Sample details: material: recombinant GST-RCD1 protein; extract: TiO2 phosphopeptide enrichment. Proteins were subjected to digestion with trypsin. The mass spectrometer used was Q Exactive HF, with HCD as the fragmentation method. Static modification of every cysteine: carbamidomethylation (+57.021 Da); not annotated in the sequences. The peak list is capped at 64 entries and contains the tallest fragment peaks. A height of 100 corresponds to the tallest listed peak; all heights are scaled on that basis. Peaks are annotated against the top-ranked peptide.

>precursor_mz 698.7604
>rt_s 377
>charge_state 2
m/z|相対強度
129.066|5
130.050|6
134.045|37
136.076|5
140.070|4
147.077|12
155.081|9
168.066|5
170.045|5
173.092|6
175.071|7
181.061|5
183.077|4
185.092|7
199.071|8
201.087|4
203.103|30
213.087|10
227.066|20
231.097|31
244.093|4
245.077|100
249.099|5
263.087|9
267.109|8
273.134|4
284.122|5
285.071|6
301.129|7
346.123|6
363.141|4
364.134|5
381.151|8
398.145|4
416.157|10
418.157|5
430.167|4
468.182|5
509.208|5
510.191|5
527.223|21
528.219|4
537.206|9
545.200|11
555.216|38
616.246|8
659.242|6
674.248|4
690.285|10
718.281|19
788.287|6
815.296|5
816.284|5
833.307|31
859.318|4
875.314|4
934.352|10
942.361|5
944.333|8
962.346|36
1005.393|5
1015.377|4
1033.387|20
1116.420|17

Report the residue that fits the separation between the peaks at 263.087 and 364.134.
Difference 101.047, in line with threonine (T) (residue mass 101.048).

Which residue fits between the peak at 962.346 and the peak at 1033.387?
A difference of 71.041 is observed; it matches alanine (A), residue mass 71.037.

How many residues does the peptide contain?
It has 12 residues.

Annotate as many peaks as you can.
134.05 y1, 136.08 Imm-Y, 147.08 a2, 155.08 int AT-H2O, 173.09 int AT, 175.07 b2, 183.08 int EA-H2O, 201.09 int EA, 203.10 int TE-CO, 213.09 int TE-H2O, 231.10 int TE, 244.09 int NE, 245.08 y2-H2O, 249.10 int EH-H2O, 263.09 y2, 267.11 int EH, 273.13 int HY-CO, 301.13 int HY, 346.12 y3-H2O, 363.14 int NEH-H2O, 364.13 y3, 381.15 int NEH, 416.16 int HYD, 418.16 b4, 468.18 int SNEH, 527.22 a5, 537.21 b5-H2O, 545.20 int EHYD, 555.22 b5, 690.29 a6, 718.28 b6, 815.30 b7-H2O, 816.28 b7-NH3, 833.31 b7, 934.35 a8, 944.33 b8-H2O, 962.35 b8, 1005.39 a9, 1015.38 b9-H2O, 1033.39 b9, 1116.42 b10-H2O

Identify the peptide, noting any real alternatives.
* SSNEHYDEATED: 0.99

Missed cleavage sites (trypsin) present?
Missed cleavages: none.